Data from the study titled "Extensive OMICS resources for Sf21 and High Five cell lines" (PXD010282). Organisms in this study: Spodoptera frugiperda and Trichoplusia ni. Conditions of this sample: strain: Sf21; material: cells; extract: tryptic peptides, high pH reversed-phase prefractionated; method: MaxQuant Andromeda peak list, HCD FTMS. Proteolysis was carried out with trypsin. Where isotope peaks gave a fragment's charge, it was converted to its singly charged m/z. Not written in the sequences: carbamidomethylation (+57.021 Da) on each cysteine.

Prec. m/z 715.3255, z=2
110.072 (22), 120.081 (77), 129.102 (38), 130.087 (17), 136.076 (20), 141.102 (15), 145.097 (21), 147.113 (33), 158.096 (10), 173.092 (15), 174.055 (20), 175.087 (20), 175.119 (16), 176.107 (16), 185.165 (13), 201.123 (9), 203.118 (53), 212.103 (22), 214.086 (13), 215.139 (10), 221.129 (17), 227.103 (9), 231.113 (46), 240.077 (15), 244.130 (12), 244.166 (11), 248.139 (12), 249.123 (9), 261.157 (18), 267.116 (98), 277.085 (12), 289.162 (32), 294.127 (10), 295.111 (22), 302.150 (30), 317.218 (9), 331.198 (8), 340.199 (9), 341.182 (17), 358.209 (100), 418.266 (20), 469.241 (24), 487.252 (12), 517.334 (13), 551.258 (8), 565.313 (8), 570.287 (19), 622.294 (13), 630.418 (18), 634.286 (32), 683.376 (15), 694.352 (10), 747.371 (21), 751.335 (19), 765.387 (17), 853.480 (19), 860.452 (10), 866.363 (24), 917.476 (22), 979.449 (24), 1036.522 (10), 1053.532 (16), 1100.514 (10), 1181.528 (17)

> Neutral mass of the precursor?
First m/z − 1.00728, then × 2: 1428.636 Da.

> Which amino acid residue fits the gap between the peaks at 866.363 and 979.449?
The observed gap, 113.086, agrees with the residue mass of leucine or isoleucine (L/I), 113.084.

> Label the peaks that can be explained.
175.119 y1, 289.162 y2, 551.258 y4, 622.294 y5, 751.335 y6, 866.363 y7, 979.449 y8, 1181.528 y10, 249.123 b2, 231.113 b2-H2O, 302.150 b3-H2O, 221.129 a2, 120.081 Imm-F

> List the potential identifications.
FTAMLDEAFDNR, secure, 99%

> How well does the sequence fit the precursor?
The calculated m/z equals 715.3245; accordingly, the error equals +1.5 ppm.

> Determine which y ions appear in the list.
y1, y2, y4, y5, y6, y7, y8 and y10.

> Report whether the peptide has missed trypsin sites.
It has none.